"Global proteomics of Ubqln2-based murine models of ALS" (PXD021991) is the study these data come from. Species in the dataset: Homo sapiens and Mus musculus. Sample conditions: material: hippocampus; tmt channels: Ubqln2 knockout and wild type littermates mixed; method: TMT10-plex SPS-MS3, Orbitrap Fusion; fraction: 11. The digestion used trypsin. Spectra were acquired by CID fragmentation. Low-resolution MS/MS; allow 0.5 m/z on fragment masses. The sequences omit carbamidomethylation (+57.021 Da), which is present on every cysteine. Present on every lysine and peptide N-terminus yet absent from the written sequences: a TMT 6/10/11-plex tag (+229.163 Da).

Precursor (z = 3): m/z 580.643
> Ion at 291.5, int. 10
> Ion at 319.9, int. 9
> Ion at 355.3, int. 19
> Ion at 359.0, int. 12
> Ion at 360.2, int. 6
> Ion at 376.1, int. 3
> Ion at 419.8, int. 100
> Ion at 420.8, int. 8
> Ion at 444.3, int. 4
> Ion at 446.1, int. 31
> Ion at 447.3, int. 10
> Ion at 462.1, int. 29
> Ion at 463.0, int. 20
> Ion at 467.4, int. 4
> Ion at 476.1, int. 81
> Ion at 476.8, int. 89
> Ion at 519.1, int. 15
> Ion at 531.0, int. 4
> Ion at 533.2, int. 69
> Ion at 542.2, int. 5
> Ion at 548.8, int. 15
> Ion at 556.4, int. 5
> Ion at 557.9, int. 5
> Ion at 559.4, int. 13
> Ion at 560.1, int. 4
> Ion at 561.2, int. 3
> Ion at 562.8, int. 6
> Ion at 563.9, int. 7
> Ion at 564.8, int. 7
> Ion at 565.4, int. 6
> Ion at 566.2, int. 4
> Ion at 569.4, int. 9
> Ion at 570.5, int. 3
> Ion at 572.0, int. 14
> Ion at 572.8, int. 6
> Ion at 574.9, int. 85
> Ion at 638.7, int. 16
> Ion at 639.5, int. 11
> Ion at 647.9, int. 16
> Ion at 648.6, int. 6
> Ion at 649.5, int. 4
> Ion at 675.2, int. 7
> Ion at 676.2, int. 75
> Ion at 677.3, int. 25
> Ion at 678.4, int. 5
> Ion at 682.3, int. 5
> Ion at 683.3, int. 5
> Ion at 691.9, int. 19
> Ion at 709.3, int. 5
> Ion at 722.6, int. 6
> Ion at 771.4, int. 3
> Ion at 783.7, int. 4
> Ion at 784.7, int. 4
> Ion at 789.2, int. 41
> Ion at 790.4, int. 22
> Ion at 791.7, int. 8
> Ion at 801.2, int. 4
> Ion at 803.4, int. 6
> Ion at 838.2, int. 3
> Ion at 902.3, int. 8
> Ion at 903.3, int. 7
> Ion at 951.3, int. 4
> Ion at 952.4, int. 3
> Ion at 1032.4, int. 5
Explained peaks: 359.0: y3 +PSR; 446.1: y4 +S; 676.2: y6 +TQ(deam); 789.2: y7 +I; 902.3: y8 +I; 648.6: y12++; 709.3: b5; 355.3: b5++; 838.2: b6 +E; 419.8: b6++; 951.3: b7 +I; 476.1: b7++; 533.2: b8++ +I; 647.9: b10++ +TQ(deam); 638.7: b10-H2O++; 574.9: p-H2O+++; 447.3: y4 13C; 677.3: y6 13C
Peptide call: VDHGAEIITQ(deam)SPSR, probability 0.95
Modifications: deamidation on Q10 | Calculated monoisotopic mass: 1738.9053 Da | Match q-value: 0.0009 | From protein: Microtubule-associated protein 2 (Map2, P20357) | Neutral mass: 1738.907 Da | Stretches of unproven order: V1-D2, H3-A5, T9-Q10, P12-R14